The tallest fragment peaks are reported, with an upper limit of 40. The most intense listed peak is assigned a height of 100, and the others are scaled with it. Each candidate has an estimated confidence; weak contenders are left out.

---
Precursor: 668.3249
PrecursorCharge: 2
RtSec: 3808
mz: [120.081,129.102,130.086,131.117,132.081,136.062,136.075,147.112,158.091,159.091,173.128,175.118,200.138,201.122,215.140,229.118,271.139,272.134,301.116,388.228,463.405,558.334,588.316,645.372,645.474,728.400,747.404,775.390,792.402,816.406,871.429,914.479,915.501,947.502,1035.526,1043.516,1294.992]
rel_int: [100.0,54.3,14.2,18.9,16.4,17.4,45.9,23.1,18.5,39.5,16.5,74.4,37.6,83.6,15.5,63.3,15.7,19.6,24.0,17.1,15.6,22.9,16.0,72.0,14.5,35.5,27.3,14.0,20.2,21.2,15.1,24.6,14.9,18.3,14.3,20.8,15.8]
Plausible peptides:
1. VEEWM(ox)SGLVNR | 99%
Mods: oxidation on M5
Theoretical neutral mass: 1334.6289 Da
Error: +4.8 ppm
Matched intensity: 45%
Bonds covered: 6 of 10
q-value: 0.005
Source protein: DNA gyrase subunit B (gyrB, B4F0U8)
Observed mass: 1334.635 Da
Peaks accounted for: a2 (201.12), y1 (175.12), y6 (645.37), b2 (229.12), imm. W (159.09), y7-CH4SO (728.40), y8-CH4SO (914.48), y5 (558.33), y7 (792.40), y2-NH3 (272.13), y1-NH3 (158.09), y3 (388.23)

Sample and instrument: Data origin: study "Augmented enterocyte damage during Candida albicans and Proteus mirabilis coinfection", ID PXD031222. Species listed for the study: Candida albicans and Proteus mirabilis HI4320. Recorded for this sample: strain: HI4320; medium: KBM cell culture medium; treatment: none (unconditioned medium); time: 5 h. The proteins underwent trypsin digestion. Analysis was carried out on Q Exactive HF.